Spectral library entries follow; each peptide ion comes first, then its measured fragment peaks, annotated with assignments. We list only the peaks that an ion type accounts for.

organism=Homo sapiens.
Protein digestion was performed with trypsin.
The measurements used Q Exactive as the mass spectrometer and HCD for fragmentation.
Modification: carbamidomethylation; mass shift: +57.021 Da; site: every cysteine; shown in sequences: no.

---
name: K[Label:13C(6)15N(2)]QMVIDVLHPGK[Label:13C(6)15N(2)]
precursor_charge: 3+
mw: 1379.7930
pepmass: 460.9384
mz: [101.071, 104.053, 110.071, 137.116, 155.127, 212.148, 223.633, 291.189, 309.200, 328.187, 350.219, 359.175, 396.215, 428.247, 446.260, 465.243, 495.283, 559.344, 723.386, 773.435]
h: [8, 10, 100, 59, 18, 26, 8, 7, 92, 9, 8, 11, 12, 18, 15, 15, 26, 11, 12, 14]
label: ["immonium Q", "immonium M", "immonium H", "y(1)-H2O", "y(1)", "y(2)", "y(4)(2+)", "y(3)-H2O", "y(3)", "VID internal", "VLH internal", "QMV internal", "b(3)", "y(4)-H2O", "y(4)", "DVLH internal", "b(4)", "y(5)", "b(6)", "y(7)"]
Estimated confidence: 99%

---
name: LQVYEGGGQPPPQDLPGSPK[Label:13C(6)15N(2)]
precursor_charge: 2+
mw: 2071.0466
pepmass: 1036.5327
mz: [136.075, 155.127, 225.123, 234.168, 235.144, 242.150, 252.180, 263.138, 293.112, 341.217, 350.135, 392.182, 420.226, 438.199, 475.278, 493.286, 504.286, 535.252, 606.366, 648.333, 932.433, 946.515, 1043.556, 1140.614, 1439.715]
h: [27, 4, 12, 5, 8, 68, 17, 6, 11, 30, 4, 4, 4, 5, 5, 51, 7, 16, 17, 13, 5, 5, 20, 100, 6]
label: ["immonium Y", "y(1)", "b(2)-NH3", "y(2)-H2O", "VY-CO internal", "b(2)", "y(2)", "VY internal", "YE internal", "b(3)", "YEG internal", "VYE internal", "QPPP internal", "PPQD internal", "y(5)-H2O", "y(5)", "b(4)", "PPPQD internal", "y(6)", "PPPQDL internal", "b(9)", "y(9)", "y(10)", "y(11)", "y(15)"]
Estimated confidence: 99%

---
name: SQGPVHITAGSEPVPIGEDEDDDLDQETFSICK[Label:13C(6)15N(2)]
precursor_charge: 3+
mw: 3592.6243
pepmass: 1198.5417
mz: [110.071, 120.081, 137.116, 169.134, 183.149, 197.128, 211.145, 216.098, 227.103, 245.076, 254.150, 268.165, 297.147, 315.157, 397.209, 428.245, 512.236, 515.271, 606.303, 622.309, 631.313, 662.341, 719.386, 763.394, 820.423, 873.457, 891.457, 892.444, 1020.483, 1108.474, 1117.477, 1135.515, 1146.564, 1164.563, 1261.623, 1332.686, 1360.692]
h: [9, 24, 9, 35, 79, 13, 35, 13, 10, 8, 8, 13, 10, 100, 29, 26, 31, 68, 12, 10, 24, 23, 41, 28, 29, 9, 13, 33, 13, 11, 73, 29, 14, 60, 10, 13, 78]
label: ["immonium H", "immonium F", "y(1)-H2O", "PV-CO internal", "PI-CO internal", "PV internal", "PI internal", "b(2)", "EP internal", "ED internal", "GPV internal", "PIG internal", "y(2)-H2O", "y(2)", "PIGE internal", "y(3)", "PIGED internal", "y(4)", "b(6)", "b(13)-H2O(2+)", "b(13)(2+)", "y(5)", "b(7)", "y(6)", "b(8)", "b(9)-H2O", "b(9)", "y(7)", "y(8)", "y(19)-H2O(2+)", "y(19)(2+)", "y(9)", "b(12)-H2O", "b(12)", "b(13)", "a(14)", "b(14)"]
Estimated confidence: 90%

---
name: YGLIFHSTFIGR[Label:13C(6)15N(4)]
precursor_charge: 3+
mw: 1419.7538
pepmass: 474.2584
mz: [110.072, 120.081, 136.076, 143.118, 171.113, 185.128, 193.097, 199.180, 221.092, 225.098, 227.176, 242.149, 257.140, 284.197, 285.134, 355.233, 405.219, 414.223, 478.753, 487.756, 502.303, 603.348, 672.362, 690.379, 827.438, 974.507, 1087.591]
h: [26, 11, 100, 6, 4, 10, 5, 5, 6, 4, 3, 4, 5, 11, 11, 5, 8, 11, 4, 3, 4, 8, 2, 29, 14, 10, 2]
label: ["immonium H", "immonium F", "immonium Y", "GL-CO internal", "GL internal", "y(1)", "a(2)", "LI-CO internal", "b(2)", "HS internal", "LI internal", "y(2)", "FH-CO internal", "GLI internal", "FH internal", "y(3)", "y(7)-H2O(2+)", "y(7)(2+)", "y(8)-H2O(2+)", "y(8)(2+)", "y(4)", "y(5)", "y(6)-H2O", "y(6)", "y(7)", "y(8)", "y(9)"]
Estimated confidence: 99%